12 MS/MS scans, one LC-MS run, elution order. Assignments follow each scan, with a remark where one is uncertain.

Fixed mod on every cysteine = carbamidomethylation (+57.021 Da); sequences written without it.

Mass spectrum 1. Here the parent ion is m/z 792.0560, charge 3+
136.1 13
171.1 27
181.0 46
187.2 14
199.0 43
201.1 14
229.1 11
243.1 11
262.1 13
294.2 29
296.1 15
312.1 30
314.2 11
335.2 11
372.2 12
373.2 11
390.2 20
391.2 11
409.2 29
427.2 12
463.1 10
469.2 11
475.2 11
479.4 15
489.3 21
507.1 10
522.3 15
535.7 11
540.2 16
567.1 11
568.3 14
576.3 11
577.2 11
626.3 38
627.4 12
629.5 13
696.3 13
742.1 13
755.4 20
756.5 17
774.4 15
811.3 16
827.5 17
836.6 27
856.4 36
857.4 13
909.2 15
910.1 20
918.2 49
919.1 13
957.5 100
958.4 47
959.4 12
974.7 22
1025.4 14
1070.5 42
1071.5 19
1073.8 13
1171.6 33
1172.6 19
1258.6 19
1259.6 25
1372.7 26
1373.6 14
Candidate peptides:
1) LDPTIYGNQNSTITTEHVQDK, confident
Precursor mass error: +0.6 ppm
Peak identities:
Imm-Y 136.1
a2 201.1
b2 229.1
y2 262.1
y3-H2O 372.2
y3 390.2
b4-H2O 409.2
b4 427.2
y8 2+ 479.4
y4 489.3
b5-H2O 522.3
y9 2+ 535.7
b5 540.2
y5 626.3
y5 iso1 627.4
y6 755.4
y15-H2O 2+ 827.5
y15 2+ 836.6
y7 856.4
y16 2+ 918.2
y8 957.5
y8 iso1 958.4
y17 2+ 974.7
y9 1070.5
y9 iso1 1071.5
y19 2+ 1073.8
y10 1171.6
y10 iso1 1172.6
y11 1258.6
y12 1372.7
y12 iso1 1373.6

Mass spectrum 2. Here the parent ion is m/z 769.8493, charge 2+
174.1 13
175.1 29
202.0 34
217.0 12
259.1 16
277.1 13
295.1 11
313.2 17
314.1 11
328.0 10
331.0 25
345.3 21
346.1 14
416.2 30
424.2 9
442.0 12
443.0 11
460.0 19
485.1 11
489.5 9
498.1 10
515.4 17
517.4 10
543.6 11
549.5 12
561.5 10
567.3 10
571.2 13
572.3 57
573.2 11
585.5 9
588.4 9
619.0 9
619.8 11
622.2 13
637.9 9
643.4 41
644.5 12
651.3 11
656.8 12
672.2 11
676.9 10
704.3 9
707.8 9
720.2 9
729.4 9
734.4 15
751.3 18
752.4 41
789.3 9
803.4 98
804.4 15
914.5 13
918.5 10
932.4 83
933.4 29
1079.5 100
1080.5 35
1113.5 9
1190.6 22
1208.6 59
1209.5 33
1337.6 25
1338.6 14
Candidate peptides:
1) NSEEFECAGVAAVR, confident
Precursor mass error: +0.6 ppm
Taxon: Solanum lycopersicum
Peak identities:
a2 174.1
y1 175.1
b2 202.0
b3 331.0
y3 345.3
y4 416.2
b4 460.0
y5 515.4
y6 572.3
y6 iso1 573.2
y7 643.4
y7 iso1 644.5
y8 803.4
y8 iso1 804.4
y9 932.4
y9 iso1 933.4
y10 1079.5
y10 iso1 1080.5
y11-H2O 1190.6
y11 1208.6
y11 iso1 1209.5
y12 1337.6
y12 iso1 1338.6

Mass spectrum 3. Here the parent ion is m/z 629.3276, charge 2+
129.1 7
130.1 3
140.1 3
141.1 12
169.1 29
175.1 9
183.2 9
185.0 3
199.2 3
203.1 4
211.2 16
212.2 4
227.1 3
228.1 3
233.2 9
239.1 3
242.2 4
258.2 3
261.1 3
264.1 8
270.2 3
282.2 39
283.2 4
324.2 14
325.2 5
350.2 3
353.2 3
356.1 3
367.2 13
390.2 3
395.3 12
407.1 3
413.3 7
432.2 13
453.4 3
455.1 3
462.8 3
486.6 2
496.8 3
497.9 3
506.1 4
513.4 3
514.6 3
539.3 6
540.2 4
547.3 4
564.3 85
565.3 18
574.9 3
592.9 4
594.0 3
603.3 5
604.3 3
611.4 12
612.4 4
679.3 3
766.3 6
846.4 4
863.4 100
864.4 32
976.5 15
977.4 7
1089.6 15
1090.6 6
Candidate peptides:
1) APLLPSDPYER, confident
Precursor mass error: +0.4 ppm
Peak identities:
a2 141.1
b2 169.1
y1 175.1
b3-H2O 264.1
b3 282.2
a4 367.2
b4 395.3
y7 2+ 432.2
y4-NH3 547.3
y4 564.3
y4 iso1 565.3
y5 679.3
y6 766.3
y7-NH3 846.4
y7 863.4
y7 iso1 864.4
y8 976.5
y8 iso1 977.4
y9 1089.6
y9 iso1 1090.6

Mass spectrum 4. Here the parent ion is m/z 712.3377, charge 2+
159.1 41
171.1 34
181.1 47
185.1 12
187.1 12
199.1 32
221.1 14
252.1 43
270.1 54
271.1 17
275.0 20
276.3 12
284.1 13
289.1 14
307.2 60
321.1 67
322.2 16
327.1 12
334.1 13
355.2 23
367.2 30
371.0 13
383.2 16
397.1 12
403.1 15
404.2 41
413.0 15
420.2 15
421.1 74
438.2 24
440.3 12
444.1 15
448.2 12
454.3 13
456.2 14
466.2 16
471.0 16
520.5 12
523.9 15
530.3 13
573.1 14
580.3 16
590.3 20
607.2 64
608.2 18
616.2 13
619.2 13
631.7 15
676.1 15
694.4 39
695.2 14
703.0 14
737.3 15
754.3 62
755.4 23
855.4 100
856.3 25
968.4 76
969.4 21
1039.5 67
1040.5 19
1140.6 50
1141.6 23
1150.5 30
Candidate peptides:
1) DAPTALTFWNCK, confident
Precursor mass error: +0.5 ppm
Taxon: Solanum lycopersicum
Peak identities:
b2 187.1
b3 284.1
y2-H2O 289.1
y2 307.2
b4-H2O 367.2
y3-H2O 403.1
y3-NH3 404.2
y3 421.1
b5-H2O 438.2
b5 456.2
y8 2+ 520.5
y4 607.2
y4 iso1 608.2
y5-NH3 737.3
y5 754.3
y5 iso1 755.4
y6 855.4
y6 iso1 856.3
y7 968.4
y7 iso1 969.4
y8 1039.5
y8 iso1 1040.5
y9 1140.6
y9 iso1 1141.6

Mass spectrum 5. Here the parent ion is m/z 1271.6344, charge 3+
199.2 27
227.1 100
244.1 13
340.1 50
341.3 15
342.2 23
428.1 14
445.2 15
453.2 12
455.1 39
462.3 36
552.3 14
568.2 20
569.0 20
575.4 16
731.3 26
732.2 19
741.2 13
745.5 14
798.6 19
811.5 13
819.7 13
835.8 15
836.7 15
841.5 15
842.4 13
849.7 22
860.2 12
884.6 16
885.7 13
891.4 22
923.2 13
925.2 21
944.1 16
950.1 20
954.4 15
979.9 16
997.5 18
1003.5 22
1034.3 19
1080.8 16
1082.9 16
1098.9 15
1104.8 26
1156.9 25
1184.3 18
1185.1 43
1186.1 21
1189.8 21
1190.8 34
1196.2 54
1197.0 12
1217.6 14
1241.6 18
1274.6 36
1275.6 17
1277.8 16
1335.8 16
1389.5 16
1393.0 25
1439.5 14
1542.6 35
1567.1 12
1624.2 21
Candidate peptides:
1) LDPELYGNQNSTITAEHIEGKLDGLTIDEAINSNK, probable
Precursor mass error: +1.6 ppm
Taxon: Solanum lycopersicum
Peak identities:
y2-NH3 244.1
y4-NH3 445.2
b4 455.1
y4 462.3
b5 568.2
y5 575.4
b6 731.3
y9 1003.5
y19 2+ 1034.3
y20 2+ 1098.9
y11 1217.6
y23 2+ 1241.6
y12 1274.6
y12 iso1 1275.6

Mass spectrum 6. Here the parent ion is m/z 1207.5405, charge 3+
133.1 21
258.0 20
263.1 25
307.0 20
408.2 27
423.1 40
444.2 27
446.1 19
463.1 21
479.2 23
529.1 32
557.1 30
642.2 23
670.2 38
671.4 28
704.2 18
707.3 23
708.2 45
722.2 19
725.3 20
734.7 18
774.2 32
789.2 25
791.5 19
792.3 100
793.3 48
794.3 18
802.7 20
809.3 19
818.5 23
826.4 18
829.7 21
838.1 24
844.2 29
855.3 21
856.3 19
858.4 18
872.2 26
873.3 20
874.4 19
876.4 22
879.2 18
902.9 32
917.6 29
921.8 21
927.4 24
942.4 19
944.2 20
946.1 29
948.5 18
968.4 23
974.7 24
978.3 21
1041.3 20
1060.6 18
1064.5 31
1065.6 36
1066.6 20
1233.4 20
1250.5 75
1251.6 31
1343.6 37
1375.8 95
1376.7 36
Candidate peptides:
1) FDCSTNFPCEGIIM[Oxidation]ENINLVGESGKPSEATCK, probable
Precursor mass error: +1.6 ppm
Taxon: Solanum lycopersicum
Peak identities:
b2 263.1
y2 307.0
y3 408.2
b3 423.1
y4 479.2
b6-H2O 707.3
b6 725.3
y7 792.3
y7 iso1 793.3
b7-NH3 855.3
b7 872.2
y17 2+ 902.9
y10 1064.5
y12 1250.5
y12 iso1 1251.6

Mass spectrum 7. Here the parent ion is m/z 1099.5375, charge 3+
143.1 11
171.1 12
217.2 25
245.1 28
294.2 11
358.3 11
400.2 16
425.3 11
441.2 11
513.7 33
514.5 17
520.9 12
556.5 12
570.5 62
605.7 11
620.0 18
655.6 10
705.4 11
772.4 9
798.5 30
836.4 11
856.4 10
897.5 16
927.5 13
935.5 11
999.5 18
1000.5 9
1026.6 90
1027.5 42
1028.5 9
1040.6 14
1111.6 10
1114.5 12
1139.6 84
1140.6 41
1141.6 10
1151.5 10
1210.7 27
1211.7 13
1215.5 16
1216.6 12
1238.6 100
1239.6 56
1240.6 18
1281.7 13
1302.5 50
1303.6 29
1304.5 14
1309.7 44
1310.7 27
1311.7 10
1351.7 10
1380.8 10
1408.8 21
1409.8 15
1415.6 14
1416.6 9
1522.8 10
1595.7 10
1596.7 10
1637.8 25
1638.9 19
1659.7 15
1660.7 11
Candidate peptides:
1) VALQRDDVELVAVNDPFISTDYMTYM[Oxidation]FK, likely
2) VALQRDDVELVAVNDPFISTDYM[Oxidation]TYMFK, unlikely
Too few site-determining ions to place the modification firmly.
Taxon: Solanum lycopersicum
Peak identities (best match):
a2 143.1
b2 171.1
y2 294.2
y3 441.2
b9 2+ 513.7
b10 2+ 570.5
b11 2+ 620.0
b12 2+ 655.6
y5 705.4
b7 798.5
y6 836.4
b8 897.5
y7 999.5
y7 iso1 1000.5
b9 1026.6
b9 iso1 1027.5
a10 1111.6
y8 1114.5
b10 1139.6
b10 iso1 1140.6
a11 1210.7
y9 1215.5
y9 iso1 1216.6
b11 1238.6
b11 iso1 1239.6
a12 1281.7
y10 1302.5
y10 iso1 1303.6
b12 1309.7
b12 iso1 1310.7
a13 1380.8
b13 1408.8
b13 iso1 1409.8
y11 1415.6
y11 iso1 1416.6
b14 1522.8
b15 1637.8
b15 iso1 1638.9
y13 1659.7
y13 iso1 1660.7

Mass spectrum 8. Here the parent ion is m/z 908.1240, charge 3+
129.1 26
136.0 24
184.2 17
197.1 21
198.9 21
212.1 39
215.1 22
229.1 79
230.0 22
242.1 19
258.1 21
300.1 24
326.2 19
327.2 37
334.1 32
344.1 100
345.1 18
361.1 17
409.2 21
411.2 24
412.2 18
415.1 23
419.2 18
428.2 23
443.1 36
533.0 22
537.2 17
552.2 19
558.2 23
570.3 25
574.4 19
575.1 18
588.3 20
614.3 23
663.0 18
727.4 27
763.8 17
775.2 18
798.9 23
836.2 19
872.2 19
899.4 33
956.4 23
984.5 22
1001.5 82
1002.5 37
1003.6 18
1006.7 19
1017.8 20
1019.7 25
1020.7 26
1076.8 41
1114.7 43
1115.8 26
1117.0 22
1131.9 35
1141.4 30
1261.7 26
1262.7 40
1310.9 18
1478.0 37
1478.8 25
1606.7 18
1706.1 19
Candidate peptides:
1) NNDVQLADFVESEFLGEQVEAIKK, confident
Precursor mass error: +0.2 ppm
Taxon: Solanum lycopersicum
Peak identities:
y1-H2O 129.1
b2-NH3 212.1
b2 229.1
y2-NH3 258.1
b3-H2O 326.2
b3-NH3 327.2
b3 344.1
b4 443.1
y5-H2O 570.3
y5 588.3
a7 727.4
y17 2+ 984.5
y9 1001.5
y9 iso1 1002.5
y19 2+ 1076.8
y10 1114.7
y10 iso1 1115.8
y11 1261.7
y13 1478.0
y13 iso1 1478.8
y14 1606.7
y15 1706.1

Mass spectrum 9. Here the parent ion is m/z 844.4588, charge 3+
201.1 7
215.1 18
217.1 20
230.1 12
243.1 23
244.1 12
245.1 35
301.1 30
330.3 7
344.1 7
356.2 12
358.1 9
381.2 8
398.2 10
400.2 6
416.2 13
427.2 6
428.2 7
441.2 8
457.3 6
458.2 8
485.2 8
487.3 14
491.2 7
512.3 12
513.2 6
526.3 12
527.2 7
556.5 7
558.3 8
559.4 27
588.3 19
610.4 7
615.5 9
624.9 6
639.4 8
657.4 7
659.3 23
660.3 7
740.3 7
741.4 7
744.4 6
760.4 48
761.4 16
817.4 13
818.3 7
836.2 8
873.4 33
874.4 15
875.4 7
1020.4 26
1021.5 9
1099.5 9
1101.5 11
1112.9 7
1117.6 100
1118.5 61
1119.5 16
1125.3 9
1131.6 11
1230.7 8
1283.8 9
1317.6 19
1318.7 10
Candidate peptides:
1) IELSTLTQTNISLPFITATADGPK, confident
Precursor mass error: +0.6 ppm
Taxon: Solanum lycopersicum
Peak identities:
a2 215.1
b2 243.1
y3 301.1
y7 2+ 330.3
b3 356.2
y8 2+ 381.2
y4-H2O 398.2
y4 416.2
y5 487.3
b5-H2O 526.3
y11 2+ 559.4
y6 588.3
b6-H2O 639.4
b6 657.4
y7 659.3
y7 iso1 660.3
b7-H2O 740.3
y8 760.4
y8 iso1 761.4
y9 873.4
y9 iso1 874.4
y10 1020.4
y10 iso1 1021.5
y11-H2O 1099.5
b10 1101.5
y11 1117.6
y11 iso1 1118.5
y12 1230.7
y13 1317.6
y13 iso1 1318.7

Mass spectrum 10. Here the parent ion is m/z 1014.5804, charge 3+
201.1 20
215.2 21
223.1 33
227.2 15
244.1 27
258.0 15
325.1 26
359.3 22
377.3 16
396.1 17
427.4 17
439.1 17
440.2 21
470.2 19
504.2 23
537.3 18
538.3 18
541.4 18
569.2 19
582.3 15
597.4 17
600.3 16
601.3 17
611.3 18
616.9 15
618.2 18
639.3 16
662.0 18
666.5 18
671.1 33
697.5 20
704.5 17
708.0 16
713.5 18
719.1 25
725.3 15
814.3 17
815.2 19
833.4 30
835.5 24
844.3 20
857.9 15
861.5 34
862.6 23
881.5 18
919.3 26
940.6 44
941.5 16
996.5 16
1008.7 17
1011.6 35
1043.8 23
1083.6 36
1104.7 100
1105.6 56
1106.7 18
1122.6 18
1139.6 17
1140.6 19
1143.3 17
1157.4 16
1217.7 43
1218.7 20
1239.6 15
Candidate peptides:
1) NDEELGKLLAGVTIASGGVLPNINPVLLPK, probable
Precursor mass error: +0.7 ppm
Taxon: Solanum lycopersicum
Peak identities:
y2 244.1
b3 359.3
b4-H2O 470.2
b5 601.3
y6 666.5
b13 2+ 671.1
b8-H2O 881.5
prec-H2O 3+ 1008.7
b10 1083.6
y10 1104.7
y10 iso1 1105.6
b11-H2O or b23-H2O 2+ 1122.6
b11 1140.6
y11 1217.7
y11 iso1 1218.7
b12 1239.6

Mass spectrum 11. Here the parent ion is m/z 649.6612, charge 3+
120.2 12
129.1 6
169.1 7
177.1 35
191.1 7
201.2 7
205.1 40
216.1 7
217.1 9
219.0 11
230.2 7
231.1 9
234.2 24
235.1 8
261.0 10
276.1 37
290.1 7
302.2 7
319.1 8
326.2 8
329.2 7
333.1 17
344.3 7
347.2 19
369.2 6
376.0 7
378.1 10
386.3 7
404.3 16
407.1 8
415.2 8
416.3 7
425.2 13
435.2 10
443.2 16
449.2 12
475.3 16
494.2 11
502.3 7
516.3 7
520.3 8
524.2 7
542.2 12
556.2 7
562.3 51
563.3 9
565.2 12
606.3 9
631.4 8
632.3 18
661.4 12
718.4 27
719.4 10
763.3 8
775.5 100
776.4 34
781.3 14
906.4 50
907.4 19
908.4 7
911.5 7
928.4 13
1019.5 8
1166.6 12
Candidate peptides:
1) GFAAFATDFLMGGVSAAVSK, confident
Precursor mass error: +0.5 ppm
Peak identities:
Imm-F 120.2
y1-H2O 129.1
a2 177.1
b2 205.1
y2-H2O 216.1
y2-NH3 217.1
y2 234.2
b3 276.1
b4-H2O 329.2
y3 333.1
b4 347.2
y4-H2O 386.3
y4 404.3
y5 475.3
b5 494.2
y6 562.3
y6 iso1 563.3
b6 565.2
b12-H2O 2+ 606.3
y13-H2O 2+ 632.3
y7 661.4
y8 718.4
y8 iso1 719.4
b8-H2O or b16-H2O 2+ 763.3
y9 775.5
y9 iso1 776.4
b8 781.3
y10 906.4
y10 iso1 907.4
b9 928.4
y11 1019.5
y12 1166.6

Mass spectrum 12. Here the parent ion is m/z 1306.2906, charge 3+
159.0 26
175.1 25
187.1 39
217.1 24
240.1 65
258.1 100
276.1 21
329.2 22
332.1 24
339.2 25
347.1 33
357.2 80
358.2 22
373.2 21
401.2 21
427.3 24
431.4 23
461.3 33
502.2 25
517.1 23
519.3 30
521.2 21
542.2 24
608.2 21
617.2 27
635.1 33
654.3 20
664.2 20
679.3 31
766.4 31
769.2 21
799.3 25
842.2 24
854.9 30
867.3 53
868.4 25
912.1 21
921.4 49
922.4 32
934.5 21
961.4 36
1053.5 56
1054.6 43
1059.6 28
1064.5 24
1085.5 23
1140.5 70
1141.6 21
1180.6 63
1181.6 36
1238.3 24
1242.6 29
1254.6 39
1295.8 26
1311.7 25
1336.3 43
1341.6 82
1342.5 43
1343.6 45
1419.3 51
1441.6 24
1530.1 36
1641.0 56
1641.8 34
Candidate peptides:
1) STSVFDPFSIDVFDPFKELGFTVSNSGETSAFANTR, probable
Precursor mass error: +0.5 ppm
Peak identities:
y1 175.1
b3-H2O 258.1
b3 or y2 276.1
b4-H2O 357.2
b4-H2O iso1 358.2
y3-NH3 373.2
y4 461.3
y6 679.3
y7 766.4
y8 867.3
y8 iso1 868.4
y10 1053.5
y10 iso1 1054.6
b10-NH3 1064.5
y11 1140.5
y11 iso1 1141.6
y22 2+ 1180.6
y23 2+ 1238.3
y12 1254.6
y24 2+ 1311.7
y13 1341.6
y13 iso1 1342.5
y30 2+ 1641.0

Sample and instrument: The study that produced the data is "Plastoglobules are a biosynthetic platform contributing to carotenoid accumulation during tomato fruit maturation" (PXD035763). Sampled organism(s): Solanum lycopersicum. Plastoglobules were isolated from chloroplasts of mature green tomato fruit and chromoplasts of ripe red fruit. Their proteomes were compared to test whether chromoplast plastoglobules act as a carotenoid biosynthesis platform. Two independent biological replicates were analysed per plastid type. Digestion protease: trypsin. Instrument used: Orbitrap Exploris 480. Fragment masses are of low resolution, good to about 0.5 m/z.